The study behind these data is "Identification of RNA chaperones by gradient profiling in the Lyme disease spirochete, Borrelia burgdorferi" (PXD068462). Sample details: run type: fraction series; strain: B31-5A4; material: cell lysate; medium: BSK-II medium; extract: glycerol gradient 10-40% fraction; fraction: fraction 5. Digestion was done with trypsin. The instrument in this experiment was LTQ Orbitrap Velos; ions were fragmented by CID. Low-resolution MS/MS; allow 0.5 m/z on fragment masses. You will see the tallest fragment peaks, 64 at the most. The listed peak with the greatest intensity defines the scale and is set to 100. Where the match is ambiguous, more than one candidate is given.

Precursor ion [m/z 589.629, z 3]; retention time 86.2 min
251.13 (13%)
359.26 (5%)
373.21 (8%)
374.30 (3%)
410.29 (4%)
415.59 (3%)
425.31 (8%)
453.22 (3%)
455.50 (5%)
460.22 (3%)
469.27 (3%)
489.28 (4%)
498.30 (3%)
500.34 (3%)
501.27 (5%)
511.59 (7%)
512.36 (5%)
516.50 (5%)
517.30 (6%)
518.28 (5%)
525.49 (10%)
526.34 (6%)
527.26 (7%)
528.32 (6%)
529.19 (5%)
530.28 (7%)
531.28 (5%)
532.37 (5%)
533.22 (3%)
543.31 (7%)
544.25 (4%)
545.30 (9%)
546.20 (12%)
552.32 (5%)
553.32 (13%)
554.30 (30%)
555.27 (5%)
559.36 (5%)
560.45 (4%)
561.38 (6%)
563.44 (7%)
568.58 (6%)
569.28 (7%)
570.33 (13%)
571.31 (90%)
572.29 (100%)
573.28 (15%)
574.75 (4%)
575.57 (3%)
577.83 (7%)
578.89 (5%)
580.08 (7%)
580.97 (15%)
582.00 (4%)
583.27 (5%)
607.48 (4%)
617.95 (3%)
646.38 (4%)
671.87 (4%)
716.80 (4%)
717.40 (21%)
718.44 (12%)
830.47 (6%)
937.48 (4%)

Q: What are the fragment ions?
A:
mz,ion
425.31,y3
554.30,y4
555.27,y4 isotope
646.38,b6
717.40,y5
718.44,y5 isotope
830.47,y6
937.48,b9

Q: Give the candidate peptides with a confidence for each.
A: AKDAFLGSFLYEYSR 99%

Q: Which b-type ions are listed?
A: b6 and b9.

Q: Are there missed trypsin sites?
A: No cut occurred after K2, so the count is 1.